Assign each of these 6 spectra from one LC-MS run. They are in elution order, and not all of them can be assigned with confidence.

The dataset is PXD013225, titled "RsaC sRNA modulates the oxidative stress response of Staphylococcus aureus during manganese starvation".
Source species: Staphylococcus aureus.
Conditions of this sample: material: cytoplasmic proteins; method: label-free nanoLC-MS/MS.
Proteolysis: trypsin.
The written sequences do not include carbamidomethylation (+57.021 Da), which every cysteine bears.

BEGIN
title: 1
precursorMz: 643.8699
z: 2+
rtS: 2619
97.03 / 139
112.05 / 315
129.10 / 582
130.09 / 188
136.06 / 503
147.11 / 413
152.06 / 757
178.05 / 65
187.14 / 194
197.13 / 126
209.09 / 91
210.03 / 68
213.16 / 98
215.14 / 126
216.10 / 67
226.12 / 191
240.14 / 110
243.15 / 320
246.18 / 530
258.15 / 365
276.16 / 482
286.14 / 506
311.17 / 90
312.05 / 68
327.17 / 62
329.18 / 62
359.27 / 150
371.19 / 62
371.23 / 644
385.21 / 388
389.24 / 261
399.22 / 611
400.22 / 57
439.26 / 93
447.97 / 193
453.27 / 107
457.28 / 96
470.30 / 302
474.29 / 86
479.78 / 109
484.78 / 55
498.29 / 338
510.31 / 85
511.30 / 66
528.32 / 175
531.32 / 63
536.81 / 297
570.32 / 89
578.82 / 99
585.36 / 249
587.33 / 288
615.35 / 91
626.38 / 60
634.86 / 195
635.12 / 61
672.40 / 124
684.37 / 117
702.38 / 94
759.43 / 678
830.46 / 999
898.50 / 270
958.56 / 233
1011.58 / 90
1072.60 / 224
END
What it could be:
* LTNKASSPVIEK | 0.99
Monoisotopic mass: 1285.7242 Da
Share of listed intensity explained: 61%
Species: Staphylococcus aureus
Matched peaks: 830.46 y8; 759.43 y7; 371.23 y3-18; 129.10 y1-18; 276.16 y2; 147.11 y1; 258.15 y2-18; 243.15 internal-NK; 470.30 y4-18; 536.81 y10^2; 587.33 y11^2; 898.50 b9; 389.24 y3; 585.36 y5; 958.56 y9; 1072.60 y10; 634.86 precursor-18^2; 187.14 a2; 130.09 y1-17; 528.32 b5; 197.13 b2-18; 215.14 b2; 672.40 y6; 684.37 b7-18; 479.78 y9^2; 578.82 y11-17^2; 213.16 internal-VI; 457.28 b4; 702.38 b7; 439.26 internal-PVIE; 615.35 b6; 1011.58 b10; 311.17 b3-18; 510.31 b5-18; 511.30 b5-17; 329.18 b3; 400.22 b8^2

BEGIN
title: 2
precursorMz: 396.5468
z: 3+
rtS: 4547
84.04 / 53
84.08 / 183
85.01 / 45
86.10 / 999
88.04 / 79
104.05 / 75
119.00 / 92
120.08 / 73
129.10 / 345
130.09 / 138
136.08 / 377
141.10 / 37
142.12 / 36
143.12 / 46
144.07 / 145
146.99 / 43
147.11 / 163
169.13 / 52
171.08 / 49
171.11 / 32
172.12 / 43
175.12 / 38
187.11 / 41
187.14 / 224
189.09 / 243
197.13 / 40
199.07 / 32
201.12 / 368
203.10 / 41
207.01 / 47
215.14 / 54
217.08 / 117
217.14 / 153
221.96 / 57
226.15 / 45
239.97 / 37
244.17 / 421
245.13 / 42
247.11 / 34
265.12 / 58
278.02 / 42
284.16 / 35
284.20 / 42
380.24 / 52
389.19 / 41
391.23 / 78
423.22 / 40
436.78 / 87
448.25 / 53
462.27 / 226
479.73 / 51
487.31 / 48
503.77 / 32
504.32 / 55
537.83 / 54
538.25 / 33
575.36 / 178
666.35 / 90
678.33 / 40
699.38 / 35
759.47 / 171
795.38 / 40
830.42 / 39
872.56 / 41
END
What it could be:
* ISLQM(+15.99)HAFPK | 0.75
Matched peaks: 86.10 immonium L/I; 244.17 y2; 201.12 b2; 129.10 y1-18; 462.27 y4; 84.08 immonium K-17; 147.11 y1; 130.09 y1-17; 391.23 y3; 104.05 immonium M; 120.08 immonium F; 84.04 immonium Q-17; 226.15 y2-18

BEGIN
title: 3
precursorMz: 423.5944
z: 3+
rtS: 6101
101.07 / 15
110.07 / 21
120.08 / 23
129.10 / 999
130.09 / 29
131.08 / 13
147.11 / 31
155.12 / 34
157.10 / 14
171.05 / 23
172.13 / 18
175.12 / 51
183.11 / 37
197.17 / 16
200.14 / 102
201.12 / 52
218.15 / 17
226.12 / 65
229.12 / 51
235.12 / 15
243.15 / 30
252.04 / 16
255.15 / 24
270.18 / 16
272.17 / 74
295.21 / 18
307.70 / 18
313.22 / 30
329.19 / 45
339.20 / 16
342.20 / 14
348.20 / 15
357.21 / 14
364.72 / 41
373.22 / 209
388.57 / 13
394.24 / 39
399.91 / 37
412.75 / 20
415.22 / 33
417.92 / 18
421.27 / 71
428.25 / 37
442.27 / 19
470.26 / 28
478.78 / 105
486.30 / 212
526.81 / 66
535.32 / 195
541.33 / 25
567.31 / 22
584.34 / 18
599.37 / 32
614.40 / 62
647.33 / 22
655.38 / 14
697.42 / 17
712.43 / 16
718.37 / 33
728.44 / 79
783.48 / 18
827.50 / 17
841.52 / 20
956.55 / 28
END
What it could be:
* AKIDINKITPR | 0.99
Monoisotopic mass: 1267.7612 Da
Share of listed intensity explained: 52%
Species: Staphylococcus aureus
Matched peaks: 486.30 y4; 373.22 y3; 535.32 y9^2; 478.78 y8^2; 200.14 b2; 728.44 y6; 272.17 y2; 421.27 y7^2; 526.81 y9-17^2; 614.40 y5; 201.12 internal-ID-28; 229.12 internal-ID; 175.12 y1; 364.72 y6^2; 399.91 y10^3; 428.25 b4; 183.11 b2-17; 599.37 y10^2; 313.22 b3; 243.15 internal-NK; 956.55 y8; 470.26 y8-17^2; 541.33 b5; 255.15 y2-17; 841.52 y7; 412.75 y7-17^2; 307.70 y5^2; 783.48 b7; 417.92 precursor-17^3; 295.21 b3-18; 342.20 internal-IDI; 655.38 b6; 357.21 y9^3

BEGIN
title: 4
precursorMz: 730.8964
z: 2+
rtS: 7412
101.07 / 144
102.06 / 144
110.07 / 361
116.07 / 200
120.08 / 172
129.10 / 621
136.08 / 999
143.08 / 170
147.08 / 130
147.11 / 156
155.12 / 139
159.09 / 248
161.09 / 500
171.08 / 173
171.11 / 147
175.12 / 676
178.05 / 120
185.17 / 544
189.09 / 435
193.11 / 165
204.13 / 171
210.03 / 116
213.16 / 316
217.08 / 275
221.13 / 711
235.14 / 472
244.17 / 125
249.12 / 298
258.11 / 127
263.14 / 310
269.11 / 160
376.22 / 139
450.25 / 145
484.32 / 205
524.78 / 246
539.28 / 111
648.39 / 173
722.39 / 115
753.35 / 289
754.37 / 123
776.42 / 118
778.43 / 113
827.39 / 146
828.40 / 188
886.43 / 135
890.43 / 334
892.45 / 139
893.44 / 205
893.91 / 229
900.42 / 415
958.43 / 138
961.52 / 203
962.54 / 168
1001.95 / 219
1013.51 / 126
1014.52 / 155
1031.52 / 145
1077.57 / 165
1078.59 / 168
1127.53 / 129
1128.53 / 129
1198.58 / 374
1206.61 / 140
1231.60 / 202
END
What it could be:
* VIAEAIEREFQR | 0.90
Monoisotopic mass: 1459.7783 Da
Share of listed intensity explained: 19%
Species: Staphylococcus aureus
Matched peaks: 175.12 y1; 185.17 a2; 213.16 b2; 524.78 y8^2; 1231.60 y10-17; 120.08 immonium F; 1031.52 y8-17; 450.25 y3; 102.06 immonium E; 101.07 immonium Q; 722.39 precursor-17^2

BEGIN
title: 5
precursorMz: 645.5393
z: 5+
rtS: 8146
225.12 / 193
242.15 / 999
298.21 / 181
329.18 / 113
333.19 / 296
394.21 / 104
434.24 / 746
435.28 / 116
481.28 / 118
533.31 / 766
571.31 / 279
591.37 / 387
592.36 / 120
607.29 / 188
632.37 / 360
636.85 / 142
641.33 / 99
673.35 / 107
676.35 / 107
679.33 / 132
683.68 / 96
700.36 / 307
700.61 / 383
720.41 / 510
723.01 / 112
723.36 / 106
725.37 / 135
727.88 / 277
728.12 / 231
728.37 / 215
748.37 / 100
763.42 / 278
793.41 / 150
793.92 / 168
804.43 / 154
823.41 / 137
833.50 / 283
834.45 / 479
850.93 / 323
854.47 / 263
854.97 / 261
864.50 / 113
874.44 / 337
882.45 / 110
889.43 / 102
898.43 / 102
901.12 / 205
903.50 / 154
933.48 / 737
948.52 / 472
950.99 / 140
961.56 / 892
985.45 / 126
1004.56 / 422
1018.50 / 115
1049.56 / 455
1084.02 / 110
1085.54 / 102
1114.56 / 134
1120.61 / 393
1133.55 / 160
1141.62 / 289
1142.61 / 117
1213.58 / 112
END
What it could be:
* AIIQPGGSIKDQDSIDMANKHGIAMVVTGTR | 0.90
Monoisotopic mass: 3222.6489 Da
Share of listed intensity explained: 42%
Species: Staphylococcus aureus
Matched peaks: 242.15 internal-GIA; 533.31 y5; 434.24 y4; 933.48 y27^3; 834.45 y8; 1004.56 y10; 632.37 y6; 850.93 y16^2; 333.19 y3; 1141.62 y11; 571.31 y11^2; 763.42 y7; 901.12 y26^3; 298.21 b3; 793.92 y15^2 iso1; 793.41 y15^2; 950.99 y18^2

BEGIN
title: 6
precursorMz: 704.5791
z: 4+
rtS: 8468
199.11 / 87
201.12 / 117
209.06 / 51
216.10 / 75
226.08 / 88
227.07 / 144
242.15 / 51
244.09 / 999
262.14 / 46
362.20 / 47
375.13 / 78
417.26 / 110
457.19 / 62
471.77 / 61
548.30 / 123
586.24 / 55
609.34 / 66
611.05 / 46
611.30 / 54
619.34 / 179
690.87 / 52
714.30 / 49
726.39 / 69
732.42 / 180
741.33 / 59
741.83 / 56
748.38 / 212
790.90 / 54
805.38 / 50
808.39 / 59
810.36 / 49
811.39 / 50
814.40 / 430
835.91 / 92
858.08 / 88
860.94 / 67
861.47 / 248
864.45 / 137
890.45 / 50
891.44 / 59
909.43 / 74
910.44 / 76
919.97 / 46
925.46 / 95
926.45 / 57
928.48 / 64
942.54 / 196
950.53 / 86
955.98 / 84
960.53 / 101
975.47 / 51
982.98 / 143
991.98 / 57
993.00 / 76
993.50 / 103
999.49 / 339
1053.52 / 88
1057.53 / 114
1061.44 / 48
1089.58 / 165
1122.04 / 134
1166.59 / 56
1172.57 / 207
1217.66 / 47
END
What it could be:
* DQMPTEEEQFEAYKEVLEAMGGKR | 0.99
Monoisotopic mass: 2814.2840 Da
Share of listed intensity explained: 63%
Species: Staphylococcus aureus
Matched peaks: 244.09 b2; 814.40 y21^3; 861.47 y8; 748.38 y7; 1172.57 y20^2; 619.34 y6; 1089.58 y10; 227.07 b2-17; 864.45 y15^2; 1122.04 y19^2; 548.30 y5; 1057.53 y18^2; 417.26 y4; 993.50 y17^2 iso1; 960.53 y9; 226.08 b2-18; 858.08 y22^3; 199.11 internal-PT; 375.13 b3; 993.00 y17^2; 216.10 a2; 726.39 y13^2; 609.34 y11^2; 928.48 y16^2; 457.19 internal-PTEE; 586.24 internal-PTEEE; 611.30 y21^4 iso1; 690.87 y12^2; 714.30 internal-PTEEEQ; 1217.66 y11; 919.97 y16-17^2; 611.05 y21^4